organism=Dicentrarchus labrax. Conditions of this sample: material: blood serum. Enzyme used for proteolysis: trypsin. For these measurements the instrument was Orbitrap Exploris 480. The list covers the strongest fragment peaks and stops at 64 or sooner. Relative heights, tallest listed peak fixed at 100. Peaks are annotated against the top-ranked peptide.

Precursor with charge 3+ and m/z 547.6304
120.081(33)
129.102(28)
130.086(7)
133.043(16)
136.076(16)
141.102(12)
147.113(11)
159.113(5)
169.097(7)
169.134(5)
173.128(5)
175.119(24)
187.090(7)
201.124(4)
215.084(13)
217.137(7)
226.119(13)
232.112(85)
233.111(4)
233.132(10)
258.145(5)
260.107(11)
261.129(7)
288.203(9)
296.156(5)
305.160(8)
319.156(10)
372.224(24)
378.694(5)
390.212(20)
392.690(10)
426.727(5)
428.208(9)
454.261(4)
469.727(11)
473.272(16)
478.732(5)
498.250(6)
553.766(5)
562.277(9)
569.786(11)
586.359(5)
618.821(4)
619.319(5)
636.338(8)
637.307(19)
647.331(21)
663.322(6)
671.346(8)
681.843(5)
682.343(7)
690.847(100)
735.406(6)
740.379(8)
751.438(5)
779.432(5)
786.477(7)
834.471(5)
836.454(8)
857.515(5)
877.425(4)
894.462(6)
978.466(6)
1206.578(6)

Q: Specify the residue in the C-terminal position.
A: Lysine (K).

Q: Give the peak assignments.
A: {"147.11": "y1", "372.22": "y3", "586.36": "y5", "786.48": "y7", "857.52": "y8", "637.31": "b5", "319.16": "b5 2+", "392.69": "b6 2+", "428.21": "b7 2+", "478.73": "b8 2+", "129.10": "y1-H2O", "130.09": "y1-NH3", "258.15": "y2-NH3", "469.73": "b8-H2O 2+", "569.79": "b10-H2O 2+", "120.08": "imm F"}

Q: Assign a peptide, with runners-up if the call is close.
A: EDRVHFATVTLPQK (confidence 0.98)